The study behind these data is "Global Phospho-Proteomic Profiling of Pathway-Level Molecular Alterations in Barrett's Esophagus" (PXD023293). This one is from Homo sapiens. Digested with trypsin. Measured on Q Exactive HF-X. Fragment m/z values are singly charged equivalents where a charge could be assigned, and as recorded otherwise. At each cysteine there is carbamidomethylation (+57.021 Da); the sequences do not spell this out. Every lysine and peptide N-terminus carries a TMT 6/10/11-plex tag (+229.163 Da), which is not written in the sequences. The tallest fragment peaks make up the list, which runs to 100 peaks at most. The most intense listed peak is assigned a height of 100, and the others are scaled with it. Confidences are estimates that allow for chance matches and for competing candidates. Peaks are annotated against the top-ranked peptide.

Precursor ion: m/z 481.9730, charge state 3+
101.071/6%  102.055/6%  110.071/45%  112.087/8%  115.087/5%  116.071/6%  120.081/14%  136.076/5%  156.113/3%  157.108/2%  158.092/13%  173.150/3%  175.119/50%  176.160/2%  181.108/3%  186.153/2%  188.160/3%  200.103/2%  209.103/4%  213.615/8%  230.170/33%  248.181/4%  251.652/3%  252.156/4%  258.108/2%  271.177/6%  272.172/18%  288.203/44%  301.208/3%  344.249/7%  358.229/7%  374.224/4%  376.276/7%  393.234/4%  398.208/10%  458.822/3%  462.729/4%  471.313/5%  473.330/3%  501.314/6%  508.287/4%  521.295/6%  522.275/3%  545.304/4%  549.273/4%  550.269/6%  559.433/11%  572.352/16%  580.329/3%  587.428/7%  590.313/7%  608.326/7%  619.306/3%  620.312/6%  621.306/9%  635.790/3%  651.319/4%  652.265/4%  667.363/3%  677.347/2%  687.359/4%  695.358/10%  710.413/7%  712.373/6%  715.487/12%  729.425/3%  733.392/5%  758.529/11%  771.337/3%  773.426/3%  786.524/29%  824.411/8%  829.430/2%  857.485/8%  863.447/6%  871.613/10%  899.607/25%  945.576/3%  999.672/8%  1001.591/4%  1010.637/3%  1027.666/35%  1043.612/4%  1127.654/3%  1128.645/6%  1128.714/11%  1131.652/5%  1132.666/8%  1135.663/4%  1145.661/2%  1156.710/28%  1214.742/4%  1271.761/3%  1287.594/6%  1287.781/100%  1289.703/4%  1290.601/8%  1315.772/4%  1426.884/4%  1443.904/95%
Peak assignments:
immonium Q 101.07
immonium E 102.06
immonium R-NH3 112.09
y1-H2O 157.11
y1-NH3 158.09
y1 175.12
cleaved tag 230.17
y2-NH3 271.18
y2 288.20
y4 545.30
a1 559.43
b1 587.43
b2 715.49
y6 729.43
a3 758.53
b3 786.52
y7 857.49
a4 871.61
b4 899.61
a5 999.67
b5-NH3 1010.64
b5 1027.67
a6 1128.71
b6 1156.71
prec 1443.90
Possible sequences: {"KQAIQELR": "99%"}
Species: Homo sapiens